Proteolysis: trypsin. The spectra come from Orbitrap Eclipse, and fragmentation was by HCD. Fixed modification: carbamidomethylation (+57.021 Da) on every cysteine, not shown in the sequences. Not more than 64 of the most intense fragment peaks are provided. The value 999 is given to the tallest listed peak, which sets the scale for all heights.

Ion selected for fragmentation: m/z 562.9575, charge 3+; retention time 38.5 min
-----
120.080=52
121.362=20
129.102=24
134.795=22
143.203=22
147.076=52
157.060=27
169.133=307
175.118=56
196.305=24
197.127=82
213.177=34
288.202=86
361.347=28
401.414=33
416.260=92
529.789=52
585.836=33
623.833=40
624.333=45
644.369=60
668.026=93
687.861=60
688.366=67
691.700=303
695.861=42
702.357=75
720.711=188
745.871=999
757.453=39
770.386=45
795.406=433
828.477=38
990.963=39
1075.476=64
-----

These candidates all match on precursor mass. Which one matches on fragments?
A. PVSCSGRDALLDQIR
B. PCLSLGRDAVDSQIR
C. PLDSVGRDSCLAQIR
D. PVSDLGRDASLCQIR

A, that is, PVSCSGRDALLDQIR.

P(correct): 0.99
Peak assignments:
- 175.118: y1+
- 288.202: y2+
- 416.260: y3+
- 644.369: y5+
- 757.453: y6+
- 702.357: y12++
- 745.871: y13++
- 795.406: y14++
- 197.127: b2+
- 169.133: a2+